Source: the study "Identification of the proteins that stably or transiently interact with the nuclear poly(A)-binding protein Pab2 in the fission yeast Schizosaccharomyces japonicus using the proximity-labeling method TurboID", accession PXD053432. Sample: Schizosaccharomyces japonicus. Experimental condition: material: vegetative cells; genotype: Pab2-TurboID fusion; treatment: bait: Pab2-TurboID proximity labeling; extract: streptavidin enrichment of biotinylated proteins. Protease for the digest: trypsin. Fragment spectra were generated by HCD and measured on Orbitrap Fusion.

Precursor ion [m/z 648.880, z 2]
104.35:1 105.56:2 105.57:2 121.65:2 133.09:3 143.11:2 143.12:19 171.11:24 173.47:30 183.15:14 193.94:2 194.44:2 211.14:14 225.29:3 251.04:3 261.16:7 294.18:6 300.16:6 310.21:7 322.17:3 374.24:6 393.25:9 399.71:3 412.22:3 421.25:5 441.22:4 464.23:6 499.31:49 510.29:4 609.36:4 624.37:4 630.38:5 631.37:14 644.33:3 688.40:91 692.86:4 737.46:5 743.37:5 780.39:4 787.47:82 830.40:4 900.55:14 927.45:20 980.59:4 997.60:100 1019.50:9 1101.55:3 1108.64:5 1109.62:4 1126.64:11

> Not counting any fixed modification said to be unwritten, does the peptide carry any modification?
None to report.

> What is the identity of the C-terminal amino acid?
The residue is lysine (K).

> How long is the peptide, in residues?
The peptide has 13 residues.

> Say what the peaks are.
y2 at 261.16 | y3 at 374.24 | y6 at 631.37 | y7 at 688.40 | y8 at 787.47 | y9 at 900.55 | y10 at 997.60 | y10^2 at 499.31 | y11 at 1126.64 | b2 at 171.11 | b3 at 300.16 | b5 at 510.29 | b6 at 609.36 | y11-18 at 1108.64 | y11-17 at 1109.62 | a2 at 143.12 | int(PI-28) at 183.15 | int(PI) at 211.14 | int(PIV) at 310.21

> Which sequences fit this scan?
AVEPIVGGTVLNK (99%)

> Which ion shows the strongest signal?
You are looking at y10 at m/z 997.60, which corresponds to the last 10 residues (PIVGGTVLNK), charge 1+.